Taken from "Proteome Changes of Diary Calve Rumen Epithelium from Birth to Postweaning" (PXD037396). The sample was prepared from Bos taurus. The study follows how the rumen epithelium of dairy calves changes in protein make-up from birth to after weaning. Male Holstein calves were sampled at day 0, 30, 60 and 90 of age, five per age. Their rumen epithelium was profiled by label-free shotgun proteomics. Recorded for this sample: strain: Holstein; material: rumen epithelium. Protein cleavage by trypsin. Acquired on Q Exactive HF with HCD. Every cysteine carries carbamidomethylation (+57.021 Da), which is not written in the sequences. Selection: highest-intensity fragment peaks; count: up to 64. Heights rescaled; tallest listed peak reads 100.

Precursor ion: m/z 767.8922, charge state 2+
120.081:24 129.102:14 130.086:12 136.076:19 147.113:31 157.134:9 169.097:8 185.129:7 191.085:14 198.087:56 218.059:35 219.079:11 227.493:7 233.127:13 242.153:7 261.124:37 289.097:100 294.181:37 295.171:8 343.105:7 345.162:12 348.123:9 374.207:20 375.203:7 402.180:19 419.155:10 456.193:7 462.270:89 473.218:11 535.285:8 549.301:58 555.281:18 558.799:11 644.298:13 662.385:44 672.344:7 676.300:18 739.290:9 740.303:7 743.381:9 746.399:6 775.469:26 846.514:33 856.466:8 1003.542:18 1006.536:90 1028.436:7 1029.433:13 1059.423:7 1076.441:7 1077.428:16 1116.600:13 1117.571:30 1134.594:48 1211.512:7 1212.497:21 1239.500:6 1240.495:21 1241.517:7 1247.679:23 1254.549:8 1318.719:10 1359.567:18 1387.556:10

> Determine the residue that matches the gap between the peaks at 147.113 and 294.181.
A difference of 147.068 is observed; it matches phenylalanine (F), residue mass 147.068.

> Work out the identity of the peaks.
- 120.081: immonium F
- 129.102: y1-H2O
- 130.086: y1-NH3
- 147.113: y1
- 191.085: a2
- 219.079: b2
- 294.181: y2
- 348.123: b3
- 419.155: b4
- 535.285: y5
- 672.344: y6
- 743.381: y7
- 856.466: y8
- 1003.542: y9

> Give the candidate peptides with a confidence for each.
SMEAIFLAHGPSFK
Est. probability: 0.99
Another precursor seems to contribute: GCALQCAILSPAFK, charge 2, m/z 768.39; its peaks: b2 218.059, b3 289.097, b4 402.180, y4 462.270, y5 549.301, y6 662.385, y7 775.469, y9 1006.536, y10 1134.594, y11 1247.679, y12 1318.719